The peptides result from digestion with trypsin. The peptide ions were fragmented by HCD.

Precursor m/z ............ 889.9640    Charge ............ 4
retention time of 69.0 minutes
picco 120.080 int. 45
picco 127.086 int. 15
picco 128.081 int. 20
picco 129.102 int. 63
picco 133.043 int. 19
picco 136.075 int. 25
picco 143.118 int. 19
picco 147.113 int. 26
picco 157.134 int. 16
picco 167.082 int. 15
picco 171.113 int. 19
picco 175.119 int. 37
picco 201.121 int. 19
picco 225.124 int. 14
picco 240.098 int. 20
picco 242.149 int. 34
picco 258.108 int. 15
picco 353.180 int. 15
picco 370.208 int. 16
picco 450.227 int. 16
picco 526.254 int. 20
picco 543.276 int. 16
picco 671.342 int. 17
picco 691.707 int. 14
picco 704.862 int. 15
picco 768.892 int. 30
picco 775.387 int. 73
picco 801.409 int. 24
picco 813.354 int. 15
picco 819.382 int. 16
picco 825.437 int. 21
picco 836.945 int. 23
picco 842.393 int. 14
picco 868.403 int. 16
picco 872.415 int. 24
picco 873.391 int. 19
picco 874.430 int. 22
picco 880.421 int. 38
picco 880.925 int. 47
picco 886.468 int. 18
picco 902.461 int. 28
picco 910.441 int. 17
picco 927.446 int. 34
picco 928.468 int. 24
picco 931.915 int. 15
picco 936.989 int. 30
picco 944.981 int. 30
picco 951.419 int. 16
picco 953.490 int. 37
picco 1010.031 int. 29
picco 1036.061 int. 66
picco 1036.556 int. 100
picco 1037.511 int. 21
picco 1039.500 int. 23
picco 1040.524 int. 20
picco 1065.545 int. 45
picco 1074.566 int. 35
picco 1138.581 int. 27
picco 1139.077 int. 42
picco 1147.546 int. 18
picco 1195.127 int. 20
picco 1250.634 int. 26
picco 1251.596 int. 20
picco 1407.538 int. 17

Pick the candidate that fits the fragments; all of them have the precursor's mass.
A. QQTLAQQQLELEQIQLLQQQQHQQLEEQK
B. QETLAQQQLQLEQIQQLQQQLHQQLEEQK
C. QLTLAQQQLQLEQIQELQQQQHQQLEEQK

B; QETLAQQQLQLEQIQQLQQQLHQQLEEQK.

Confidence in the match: high
Fragment assignments: y1-18 = 129.102 | y17-17^2 = 1065.545 | y18^2 M+1 = 1139.077 | y15^2 = 953.490 | b8 = 927.446 | y15-17^2 = 944.981 | y12^2 = 768.892 | y16^2 = 1010.031 | y7 = 902.461 | y18^2 = 1138.581 | y1 = 147.113 | y20-17^2 = 1250.634 | y8 = 1039.500 | y13^2 = 825.437 | b5-17 = 526.254 | b2-18 = 240.098 | b9 = 1040.524 | y19^2 = 1195.127 | b6 = 671.342 | QQL internal = 370.208 | b5 = 543.276 | b2 = 258.108 | y11^2 = 704.862